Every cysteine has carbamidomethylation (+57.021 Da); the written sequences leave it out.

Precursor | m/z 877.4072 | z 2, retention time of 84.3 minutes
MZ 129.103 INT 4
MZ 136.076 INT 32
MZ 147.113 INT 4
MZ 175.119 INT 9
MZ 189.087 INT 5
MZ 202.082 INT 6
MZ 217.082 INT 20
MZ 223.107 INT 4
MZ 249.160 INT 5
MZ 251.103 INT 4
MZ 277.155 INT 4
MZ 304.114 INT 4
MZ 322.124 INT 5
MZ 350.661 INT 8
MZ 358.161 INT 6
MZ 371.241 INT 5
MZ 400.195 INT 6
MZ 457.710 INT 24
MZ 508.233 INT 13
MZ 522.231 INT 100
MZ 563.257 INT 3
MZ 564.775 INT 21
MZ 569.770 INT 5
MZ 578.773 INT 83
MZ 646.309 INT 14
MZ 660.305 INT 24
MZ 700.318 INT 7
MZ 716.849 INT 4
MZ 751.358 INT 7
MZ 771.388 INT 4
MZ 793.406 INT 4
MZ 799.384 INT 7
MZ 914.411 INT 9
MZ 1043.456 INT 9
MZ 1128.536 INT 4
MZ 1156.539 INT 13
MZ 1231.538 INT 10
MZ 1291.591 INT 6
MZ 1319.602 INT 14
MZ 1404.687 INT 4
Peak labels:
m/z 322.124: y3 +SES
m/z 400.195: b3 +NRE
m/z 563.257: b4 +Y
m/z 700.318: b5 +H
m/z 799.384: b6 +V
m/z 914.411: b7 +D
m/z 457.710: b7^2+
m/z 1043.456: b8 +E
m/z 522.231: b8^2+
m/z 1156.539: b9 +L
m/z 578.773: b9^2+
m/z 1319.602: b10 +Y
m/z 660.305: b10^2+
m/z 716.849: b11^2+ +I
m/z 217.082: y2-H2O
m/z 304.114: y3-H2O
m/z 569.770: b9-H2O^2+
m/z 751.358: b12-H2O^2+
m/z 771.388: a6
m/z 249.160: internal LY-CO
m/z 277.155: internal LY
m/z 358.161: internal DEL
m/z 136.076: imm. Y
ID: NREYHVDELYISES
Conf.: confident, 99%
Modifications: none; Molecular formula: C76H112N20O28; Monoisotopic mass: 1752.7955 Da; Precursor mass error: +2.5 ppm; Explained intensity: 76%; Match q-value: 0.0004; Protein: Chloride channel protein (clh-6, G5EC75); Observed mass: 1752.800 Da; Order not shown by the fragments: N1-E3, S12-S14

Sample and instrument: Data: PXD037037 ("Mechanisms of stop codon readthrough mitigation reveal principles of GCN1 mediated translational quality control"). Organisms in this study: Caenorhabditis elegans and Homo sapiens. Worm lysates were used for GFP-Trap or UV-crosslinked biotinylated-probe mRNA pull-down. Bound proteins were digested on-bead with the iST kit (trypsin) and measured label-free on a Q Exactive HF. Digestion enzyme: trypsin. For these measurements the instrument was Q Exactive HF and fragmentation was done by HCD.